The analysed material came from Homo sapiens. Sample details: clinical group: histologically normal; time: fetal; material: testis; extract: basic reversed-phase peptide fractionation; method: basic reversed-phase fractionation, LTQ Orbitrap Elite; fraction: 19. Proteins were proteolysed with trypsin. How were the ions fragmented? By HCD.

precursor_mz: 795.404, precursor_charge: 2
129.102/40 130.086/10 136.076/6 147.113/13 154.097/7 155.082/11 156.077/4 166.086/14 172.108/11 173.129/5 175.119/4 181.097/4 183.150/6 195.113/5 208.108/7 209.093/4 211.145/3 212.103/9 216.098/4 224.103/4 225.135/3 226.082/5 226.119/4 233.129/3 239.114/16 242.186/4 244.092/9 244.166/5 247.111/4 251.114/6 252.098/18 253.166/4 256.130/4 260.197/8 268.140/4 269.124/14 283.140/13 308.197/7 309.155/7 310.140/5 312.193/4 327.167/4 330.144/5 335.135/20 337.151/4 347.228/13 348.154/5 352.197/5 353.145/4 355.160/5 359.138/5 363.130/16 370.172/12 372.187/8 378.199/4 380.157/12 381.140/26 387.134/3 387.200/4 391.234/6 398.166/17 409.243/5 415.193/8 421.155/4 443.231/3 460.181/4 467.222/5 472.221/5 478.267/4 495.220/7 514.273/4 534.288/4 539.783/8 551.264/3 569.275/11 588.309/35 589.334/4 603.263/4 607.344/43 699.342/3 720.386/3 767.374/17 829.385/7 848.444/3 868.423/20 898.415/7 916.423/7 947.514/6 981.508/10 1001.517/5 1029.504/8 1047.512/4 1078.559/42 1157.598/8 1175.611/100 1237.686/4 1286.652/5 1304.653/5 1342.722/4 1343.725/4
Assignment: (carb)-KNEPPLTC(cam)PYSLK
Confidence: almost certain, 99%
Modified residues: carbamylation on the N-terminus and carbamidomethylation on C8; Calculated mass: 1588.7919 Da; Neutral mass: 1588.793 Da; Order taken from the database: P9-Y10
What each peak is: y10 at 1175.61, y5 at 607.34, y9 at 1078.56, y1-18 at 129.10, y10^2 at 588.31, y7 at 868.42, y6 at 767.37, b3-17 at 398.17, b2-17 at 269.12, y1 at 147.11, y3 at 347.23, b1 at 172.11, internal PPLTC(cam) at 569.28, y1-17 at 130.09, y8 at 981.51, internal NE at 244.09, y9^2 at 539.78, b3 at 415.19, y10-18 at 1157.60, y2 at 260.20, b4-17 at 495.22, internal PPL at 308.20, internal PL-28 at 183.15, immonium Y at 136.08, internal PPLT at 409.24, internal NE-18 at 226.08, internal PYS-18 at 330.14, internal PP at 195.11, y11-18 at 1286.65, internal PLTC(cam) at 472.22, y11 at 1304.65, internal PYS at 348.15, internal TC(cam)P at 359.14, b2-18 at 268.14, y5-18 at 589.33, internal C(cam)PY at 421.16, internal PLT at 312.19, internal NE-28 at 216.10, y2-18 at 242.19, a3 at 387.20, internal PL at 211.15